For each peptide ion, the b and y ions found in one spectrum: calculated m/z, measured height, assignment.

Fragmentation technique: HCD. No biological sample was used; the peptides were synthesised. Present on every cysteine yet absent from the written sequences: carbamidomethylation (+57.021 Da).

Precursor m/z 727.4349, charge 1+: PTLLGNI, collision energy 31
132.102 3 y1
199.108 25 b2
246.145 13 y2
303.166 10 y3
312.192 100 b3
416.250 22 y4
425.276 27 b4
482.297 19 b5
596.340 50 b6

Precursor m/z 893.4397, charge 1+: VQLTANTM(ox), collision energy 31
166.053 52 y1
267.101 52 y2
341.218 98 b3
553.229 48 y5
627.346 100 b6
728.394 40 b7

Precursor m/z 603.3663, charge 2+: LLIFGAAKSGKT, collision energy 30
120.066 8 y1
227.175 100 b2
248.160 2 y2
305.182 1 y3
340.259 27 b3
360.206 2 y8(2+)
392.214 5 y4
433.740 13 y9(2+)
487.328 2 b4
490.282 40 y10(2+)
520.309 7 y5
543.837 2 b11(2+)
546.824 12 y11(2+)
591.346 10 y6
615.386 1 b6
662.383 8 y7
719.405 52 y8
866.473 76 y9
979.557 33 y10
1092.641 2 y11

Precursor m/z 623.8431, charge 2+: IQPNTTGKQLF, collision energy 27
166.086 12 y1
242.150 44 b2
279.170 3 y2
420.732 5 b8(2+)
484.762 3 b9(2+)
503.272 71 y9(2+)
535.324 1 y4
541.304 1 b10(2+)
567.301 2 y10(2+)
592.345 4 y5
693.393 4 y6
794.441 5 y7
840.457 11 b8
908.484 3 y8
968.516 4 b9
1005.536 100 y9

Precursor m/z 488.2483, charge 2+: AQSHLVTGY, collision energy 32
182.081 100 y1
200.103 7 b2
239.103 62 y2
340.150 12 y3
424.194 21 b4
537.278 31 b5
636.346 16 b6
737.394 5 b7
776.394 6 y7
794.416 6 b8